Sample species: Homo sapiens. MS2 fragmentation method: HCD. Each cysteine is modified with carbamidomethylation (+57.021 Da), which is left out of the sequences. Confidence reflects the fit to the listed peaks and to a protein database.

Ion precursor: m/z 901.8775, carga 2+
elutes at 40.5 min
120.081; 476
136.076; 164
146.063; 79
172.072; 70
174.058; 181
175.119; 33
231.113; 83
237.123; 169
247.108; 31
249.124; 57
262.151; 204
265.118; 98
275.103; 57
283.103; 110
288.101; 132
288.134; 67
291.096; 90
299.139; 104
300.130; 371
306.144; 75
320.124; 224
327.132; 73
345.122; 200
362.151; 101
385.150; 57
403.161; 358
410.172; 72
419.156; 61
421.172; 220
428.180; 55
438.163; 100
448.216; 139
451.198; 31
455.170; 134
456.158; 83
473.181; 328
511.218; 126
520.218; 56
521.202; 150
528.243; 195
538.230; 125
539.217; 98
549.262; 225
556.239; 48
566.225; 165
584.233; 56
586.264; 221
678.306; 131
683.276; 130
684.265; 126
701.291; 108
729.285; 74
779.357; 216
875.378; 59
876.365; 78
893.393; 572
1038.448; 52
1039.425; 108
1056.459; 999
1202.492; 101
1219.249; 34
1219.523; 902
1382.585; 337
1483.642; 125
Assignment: DGFTYYYNTETGESR
ID confidence: 0.99
Mods: none
Chemical formula: C79H107N19O30
Monoisotopic mass: 1801.7431 Da
Backbone bonds with an ion: 11 of 14
From protein: WW domain-binding protein 4 (WBP4, O75554)
Protein positions: 176-190
Neutral mass: 1801.740 Da
Order taken from the database: D1-F3, G12-E13
Assignments: 120.081 imm. F; 136.076 imm. Y; 175.119 y1; 231.113 internal-FT-H2O; 237.123 internal-TY-CO; 247.108 internal-TY-H2O; 249.124 internal-FT; 262.151 y2; 265.118 internal-TY; 288.134 internal-GFT-H2O; 299.139 internal-YY-CO; 306.144 internal-GFT; 320.124 b3; 327.132 internal-YY; 403.161 b4-H2O; 410.172 internal-TYY-H2O; 421.172 b4; 428.180 internal-TYY; 448.216 y4; 520.218 y9-NH3^2+; 549.262 y5; 556.239 a5; 566.225 b5-H2O; 584.233 b5; 678.306 y6; 729.285 b6-H2O; 779.357 y7; 875.378 y8-H2O; 876.365 y8-NH3; 893.393 y8; 1038.448 y9-H2O; 1039.425 y9-NH3; 1056.459 y9; 1202.492 y10-NH3; 1219.523 y10; 1382.585 y11; 1483.642 y12